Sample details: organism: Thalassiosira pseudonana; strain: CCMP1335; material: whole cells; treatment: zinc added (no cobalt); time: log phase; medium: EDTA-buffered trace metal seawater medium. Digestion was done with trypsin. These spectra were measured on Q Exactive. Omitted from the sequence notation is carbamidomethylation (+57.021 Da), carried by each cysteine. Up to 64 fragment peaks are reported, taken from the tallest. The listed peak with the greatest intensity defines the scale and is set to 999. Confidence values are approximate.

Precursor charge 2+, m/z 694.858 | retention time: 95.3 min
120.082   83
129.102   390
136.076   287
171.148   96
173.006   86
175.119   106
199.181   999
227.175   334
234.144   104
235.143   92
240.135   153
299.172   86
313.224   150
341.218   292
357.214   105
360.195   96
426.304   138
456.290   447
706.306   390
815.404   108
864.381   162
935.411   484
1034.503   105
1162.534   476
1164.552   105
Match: IIGGIAGTPMEDSK - fairly high, 90%
Mods: none | Chemical formula: C59H101N15O21S | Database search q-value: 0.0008 | Observed mass: 1387.701 Da | Order taken from the database: G7-T8, P9-D12, S13-K14
Ions assigned: 199.181 is a2; 935.411 is y9; 1162.534 is y12; 129.102 is y1-18; 706.306 is y6; 227.175 is b2; 341.218 is b4; 864.381 is y8; 313.224 is a4; 234.144 is y2; 299.172 is GGIA internal